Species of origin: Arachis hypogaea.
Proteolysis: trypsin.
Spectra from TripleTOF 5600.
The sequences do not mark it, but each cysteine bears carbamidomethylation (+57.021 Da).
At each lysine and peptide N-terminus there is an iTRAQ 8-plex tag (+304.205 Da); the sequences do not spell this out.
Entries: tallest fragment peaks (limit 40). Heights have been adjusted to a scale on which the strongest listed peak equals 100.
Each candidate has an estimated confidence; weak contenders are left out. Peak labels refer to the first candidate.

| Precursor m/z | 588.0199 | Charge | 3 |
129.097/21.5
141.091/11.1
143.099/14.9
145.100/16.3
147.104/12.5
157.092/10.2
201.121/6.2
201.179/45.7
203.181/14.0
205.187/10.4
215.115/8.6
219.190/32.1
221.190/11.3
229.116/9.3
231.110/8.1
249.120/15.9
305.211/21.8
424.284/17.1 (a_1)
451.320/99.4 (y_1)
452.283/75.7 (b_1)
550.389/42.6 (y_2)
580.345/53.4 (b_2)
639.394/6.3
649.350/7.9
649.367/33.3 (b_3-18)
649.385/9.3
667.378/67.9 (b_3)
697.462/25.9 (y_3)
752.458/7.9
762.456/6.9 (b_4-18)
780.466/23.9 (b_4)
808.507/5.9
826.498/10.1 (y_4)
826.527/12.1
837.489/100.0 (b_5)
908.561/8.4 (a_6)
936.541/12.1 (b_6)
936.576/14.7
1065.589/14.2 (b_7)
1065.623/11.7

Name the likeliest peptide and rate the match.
{"FQSLGVEFVK": "very high, 99%"}

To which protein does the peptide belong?
Lactoylglutathione lyase (Ahy_A03g016950, A0A445E4T5), residues 196 to 205; the same sequence is also encoded elsewhere (other genes: 1).

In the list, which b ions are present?
b1, b2, b3, b4, b5, b6 and b7.

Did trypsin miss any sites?
Missed cleavages: none.